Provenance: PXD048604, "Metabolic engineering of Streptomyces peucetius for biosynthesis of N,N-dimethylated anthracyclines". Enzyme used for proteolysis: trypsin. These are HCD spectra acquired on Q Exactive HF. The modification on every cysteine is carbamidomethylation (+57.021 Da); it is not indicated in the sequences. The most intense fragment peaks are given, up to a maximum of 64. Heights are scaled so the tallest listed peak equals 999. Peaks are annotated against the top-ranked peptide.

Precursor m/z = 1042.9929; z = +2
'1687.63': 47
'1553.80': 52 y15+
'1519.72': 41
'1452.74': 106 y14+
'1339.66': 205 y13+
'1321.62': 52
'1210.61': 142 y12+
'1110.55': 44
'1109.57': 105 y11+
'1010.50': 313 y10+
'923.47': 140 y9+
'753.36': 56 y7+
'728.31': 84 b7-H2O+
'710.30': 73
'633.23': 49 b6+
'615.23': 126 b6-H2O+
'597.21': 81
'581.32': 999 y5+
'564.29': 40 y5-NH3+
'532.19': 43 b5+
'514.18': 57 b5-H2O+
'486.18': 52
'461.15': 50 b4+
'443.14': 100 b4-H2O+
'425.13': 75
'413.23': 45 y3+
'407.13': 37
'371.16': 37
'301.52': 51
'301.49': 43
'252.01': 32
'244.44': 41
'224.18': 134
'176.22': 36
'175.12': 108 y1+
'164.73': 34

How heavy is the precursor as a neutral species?
2083.971 Da, found by subtracting 1.00728 from the m/z and multiplying the difference by 2.

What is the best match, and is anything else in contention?
EDDTATIETVSGLGDPATHR
Certainty: 99%

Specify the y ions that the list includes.
y1, y3, y5, y7, y9, y10, y11, y12, y13, y14 and y15.

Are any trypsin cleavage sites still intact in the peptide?
The peptide contains none.